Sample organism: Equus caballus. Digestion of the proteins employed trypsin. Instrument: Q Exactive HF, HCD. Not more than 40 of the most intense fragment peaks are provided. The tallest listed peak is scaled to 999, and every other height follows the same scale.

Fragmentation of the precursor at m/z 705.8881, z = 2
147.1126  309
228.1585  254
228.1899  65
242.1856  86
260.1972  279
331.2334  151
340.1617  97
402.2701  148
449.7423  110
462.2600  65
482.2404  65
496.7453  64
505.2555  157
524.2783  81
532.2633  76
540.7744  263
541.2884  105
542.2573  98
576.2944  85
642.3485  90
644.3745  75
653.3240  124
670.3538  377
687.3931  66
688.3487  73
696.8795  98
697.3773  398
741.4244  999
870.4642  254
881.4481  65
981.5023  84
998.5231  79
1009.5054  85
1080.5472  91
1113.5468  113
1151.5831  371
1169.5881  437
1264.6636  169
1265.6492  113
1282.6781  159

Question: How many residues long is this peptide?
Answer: Peptide length = 14 residues.

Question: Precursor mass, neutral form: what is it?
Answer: Subtract 1.00728 from the m/z and multiply the result by 2: 1409.762 Da.

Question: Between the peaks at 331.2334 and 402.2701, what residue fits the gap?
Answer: The difference is 71.0367, which corresponds to alanine (A), residue mass 71.0371.

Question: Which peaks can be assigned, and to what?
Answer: 147.11 = y1, 260.20 = y2, 331.23 = y3, 402.27 = y4, 644.37 = y7, 741.42 = y8, 870.46 = y9, 998.52 = y10, 1169.59 = y12, 1282.68 = y13, 242.19 = b2, 670.35 = b6, 881.45 = b9, 1009.51 = b10, 505.26 = b10++, 1080.55 = b11, 540.77 = b11++, 1151.58 = b12, 576.29 = b12++, 1264.66 = b13, 981.50 = y10-NH3, 1265.65 = y13-NH3, 524.28 = b5-NH3, 653.32 = b6-NH3, 496.75 = b10-NH3++, 532.26 = b11-NH3++, 696.88 = prec-H2O++, 697.38 = prec-NH3++, 340.16 = internal PGGQ

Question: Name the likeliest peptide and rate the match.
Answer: KLGNQEPGGQAALK
Reliability: high

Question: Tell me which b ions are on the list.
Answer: b2, b6, b9, b10, b11, b12 and b13.